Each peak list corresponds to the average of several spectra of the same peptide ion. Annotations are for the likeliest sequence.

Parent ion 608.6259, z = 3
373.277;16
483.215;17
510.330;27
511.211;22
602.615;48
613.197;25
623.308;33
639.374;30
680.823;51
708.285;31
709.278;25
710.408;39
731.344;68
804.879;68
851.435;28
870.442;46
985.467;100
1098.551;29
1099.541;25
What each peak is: 373.277: y3, 510.330: y4, 511.211: FTDF internal, 602.615: precursor-H2O+++, 623.308: y10++, 639.374: y5, 680.823: y11++, 708.285: b6-H2O, 709.278: b6-NH3, 710.408: y6, 731.344: y12++, 804.879: y13++, 870.442: y7, 985.467: y8, 1098.551: y9, 1099.541: y9 iso1
Peptide matches: {"NTFTDFIDC[Carbamidomethyl]AEHLIK": 0.99}
Modifications: carbamidomethylation on C9 | Calculated mass: 1822.8560 Da | Matched intensity: 90% | Order not shown by the fragments: N1-T2, L13-K15

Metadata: Sample: Zea mays. Precursor fragmentation: CID.